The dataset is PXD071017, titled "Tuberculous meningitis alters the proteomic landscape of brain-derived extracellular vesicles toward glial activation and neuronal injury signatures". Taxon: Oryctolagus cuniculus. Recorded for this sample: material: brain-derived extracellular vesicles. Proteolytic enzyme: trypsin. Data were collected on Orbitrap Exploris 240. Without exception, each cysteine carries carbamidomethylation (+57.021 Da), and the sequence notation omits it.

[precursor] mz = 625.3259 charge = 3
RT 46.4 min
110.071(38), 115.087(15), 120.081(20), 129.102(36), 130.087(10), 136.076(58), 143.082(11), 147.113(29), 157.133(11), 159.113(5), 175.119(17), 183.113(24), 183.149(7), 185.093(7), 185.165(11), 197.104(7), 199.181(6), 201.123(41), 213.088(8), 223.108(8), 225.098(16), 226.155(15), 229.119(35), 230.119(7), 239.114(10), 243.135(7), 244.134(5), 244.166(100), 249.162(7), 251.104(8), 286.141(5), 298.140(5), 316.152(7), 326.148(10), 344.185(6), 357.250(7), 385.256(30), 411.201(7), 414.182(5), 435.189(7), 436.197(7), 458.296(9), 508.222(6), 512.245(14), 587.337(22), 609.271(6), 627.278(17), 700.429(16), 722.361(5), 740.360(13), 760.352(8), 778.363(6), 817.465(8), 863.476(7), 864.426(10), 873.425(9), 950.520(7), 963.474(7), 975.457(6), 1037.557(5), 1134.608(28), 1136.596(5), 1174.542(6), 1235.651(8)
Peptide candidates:
1) LDSVSHTPSSYIETLPK: 99%
Formula: C83H132N20O29
Intensity explained: 67%
Bond coverage: 13 of 16
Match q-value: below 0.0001
Organism: Oryctolagus cuniculus
Peaks accounted for: y1 at 147.11 | y2 at 244.17 | y3 at 357.25 | y4 at 458.30 | y5 at 587.34 | y6 at 700.43 | y7 at 863.48 | y8 at 950.52 | y9 at 1037.56 | y10 at 1134.61 | y11 at 1235.65 | b2 at 229.12 | b3 at 316.15 | b7 at 740.36 | b11 at 1174.54 | b16++ at 864.43 | y1-H2O at 129.10 | y1-NH3 at 130.09 | y2-H2O at 226.16 | b3-H2O at 298.14 | a2 at 201.12 | int. PS at 185.09 | int. SH-CO at 197.10 | int. SY-CO at 223.11 | int. SH at 225.10 | int. HT at 239.11 | int. IE at 243.14 | int. SY at 251.10 | int. TPS at 286.14 | int. SHT at 326.15 | int. IET at 344.19 | int. SVSH at 411.20 | int. PSSY at 435.19 | imm H at 110.07 | imm Y at 136.08